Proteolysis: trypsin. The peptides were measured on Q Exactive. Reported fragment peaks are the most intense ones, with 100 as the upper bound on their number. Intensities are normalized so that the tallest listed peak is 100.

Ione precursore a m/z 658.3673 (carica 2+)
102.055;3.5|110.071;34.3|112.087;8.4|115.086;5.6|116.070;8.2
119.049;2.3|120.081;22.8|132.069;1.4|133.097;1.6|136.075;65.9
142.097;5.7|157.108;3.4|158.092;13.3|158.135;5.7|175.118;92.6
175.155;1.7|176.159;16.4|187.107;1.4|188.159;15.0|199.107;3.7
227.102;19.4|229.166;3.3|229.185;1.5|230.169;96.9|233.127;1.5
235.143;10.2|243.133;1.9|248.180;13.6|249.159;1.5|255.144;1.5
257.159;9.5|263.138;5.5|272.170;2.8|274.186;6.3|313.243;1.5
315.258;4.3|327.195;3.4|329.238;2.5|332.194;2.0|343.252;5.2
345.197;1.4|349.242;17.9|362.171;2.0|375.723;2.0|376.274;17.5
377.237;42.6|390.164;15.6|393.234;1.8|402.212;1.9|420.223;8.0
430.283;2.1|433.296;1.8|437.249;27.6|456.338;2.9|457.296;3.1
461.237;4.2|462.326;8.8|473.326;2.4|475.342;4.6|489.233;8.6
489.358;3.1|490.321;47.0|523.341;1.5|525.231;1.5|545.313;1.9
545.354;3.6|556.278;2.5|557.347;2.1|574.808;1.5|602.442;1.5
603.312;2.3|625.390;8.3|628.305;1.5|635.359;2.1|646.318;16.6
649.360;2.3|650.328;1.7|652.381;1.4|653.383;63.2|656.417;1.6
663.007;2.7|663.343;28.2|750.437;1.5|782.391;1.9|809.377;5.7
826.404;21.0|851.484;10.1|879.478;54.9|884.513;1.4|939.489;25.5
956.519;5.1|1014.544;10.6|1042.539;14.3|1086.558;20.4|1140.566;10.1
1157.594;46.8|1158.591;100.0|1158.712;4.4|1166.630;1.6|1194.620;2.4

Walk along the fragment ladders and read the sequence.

The neutral mass calculated from the precursor m/z 658.3673 and charge 2+ is 1314.720 Da.

y ladder (C-terminus first), start = water + proton (19.018):
y1 175.118: +156.100 = R
y2 274.186: +99.068 = V
y3 437.249: +163.063 = Y
y5 663.343: +226.094 = a gap consistent with E + P
y6 826.404: +163.061 = Y
y7 939.489: +113.085 = L/I
Last y -> MH+ (whole peptide): 376.24 = F with the terminal +229.16

b series, N-terminal residue first, counted from a proton (1.007):
b1 377.237: +376.230 = F with the terminal +229.16
b2 490.321: +113.084 = L/I
b3 653.383: +163.062 = Y
b4 750.437: +97.054 = P
b5 879.478: +129.041 = E
b6 1042.539: +163.061 = Y
Spacing between the final b ion and MH+ minus water: 255.18 = a gap consistent with R + V

The matched peptide is [TMT6plex]-FLYPEYVR, calculated mass 1314.718 Da. The mass differences alone cannot distinguish L from I.

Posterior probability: 99%
Explained peaks: 230.169: tag ion | 175.118: y1 | 136.075: Y immonium | 653.383: b3 | 879.478: b5 | 490.321: b2 | 377.237: b1 | 663.343: y5 | 437.249: y3 | 939.489: y7 | 120.081: F immonium | 826.404: y6 | 227.102: PE internal | 349.242: a1 | 646.318: y5-NH3 | 390.164: YPE internal | 1042.539: b6 | 158.092: y1-NH3 | 1014.544: a6 | 235.143: YV-CO internal | 851.484: a5 | 257.159: y2-NH3 | 462.326: a2 | 489.233: PEYV internal | 112.087: R-NH3 immonium | 625.390: a3 | 420.223: y3-NH3 | 274.186: y2 | 809.377: y6-NH3 | 263.138: YV internal | 199.107: PE-CO internal | 102.055: E immonium | 157.108: y1-H2O | 649.360: precursor-H2O++ | 750.437: b4